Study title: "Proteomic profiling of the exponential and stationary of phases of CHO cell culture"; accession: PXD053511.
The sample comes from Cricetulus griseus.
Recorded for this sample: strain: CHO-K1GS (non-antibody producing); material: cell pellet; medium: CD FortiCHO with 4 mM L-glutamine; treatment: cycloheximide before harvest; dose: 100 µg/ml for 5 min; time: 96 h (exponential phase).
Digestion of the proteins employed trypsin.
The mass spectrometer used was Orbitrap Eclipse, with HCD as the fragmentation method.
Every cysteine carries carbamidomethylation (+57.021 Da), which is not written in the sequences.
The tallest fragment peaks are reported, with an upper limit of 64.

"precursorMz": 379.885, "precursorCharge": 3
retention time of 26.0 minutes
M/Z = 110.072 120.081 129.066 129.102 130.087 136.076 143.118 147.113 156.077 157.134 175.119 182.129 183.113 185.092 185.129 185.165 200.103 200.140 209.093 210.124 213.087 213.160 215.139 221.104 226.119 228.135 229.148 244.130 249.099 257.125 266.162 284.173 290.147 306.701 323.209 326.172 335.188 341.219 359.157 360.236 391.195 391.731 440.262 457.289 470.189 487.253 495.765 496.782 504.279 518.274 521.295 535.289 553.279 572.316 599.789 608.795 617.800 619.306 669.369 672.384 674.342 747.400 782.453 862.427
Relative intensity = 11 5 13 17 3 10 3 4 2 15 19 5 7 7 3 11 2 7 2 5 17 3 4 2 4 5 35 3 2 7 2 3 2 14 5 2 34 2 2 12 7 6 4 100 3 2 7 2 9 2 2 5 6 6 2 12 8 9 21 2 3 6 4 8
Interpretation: GAQVLPDPGKR (0.99)
Elemental formula: C49H84N16O15 | Monoisotopic mass: 1136.6302 Da | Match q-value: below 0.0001 | Protein: MKI67 FHA domain-interacting nucleolar phosphoprotein (Nifk, G3H134) | Position in protein: 213-223 | Precursor neutral mass: 1136.633 Da
Matched peaks: 175.12: y1, 360.24: y3, 457.29: y4, 229.15: y4++, 572.32: y5, 669.37: y6, 335.19: y6++, 782.45: y7, 391.73: y7++, 129.07: b2, 257.13: b3, 440.26: y4-NH3, 496.78: y9-NH3++, 185.09: int. PD-CO, 185.17: int. VL-CO, 200.10: int. AQ, 200.14: int. QV-CO, 213.09: int. PD, 213.16: int. VL, 228.14: int. QV, 326.17: int. LPD, 341.22: int. QVL
Probable second peptide in the scan: VALEDKDKDLTDR (4+, m/z 380.20): 290.15: y2, 391.20: y3, 504.28: y4, 619.31: y5, 747.40: y6, 862.43: y7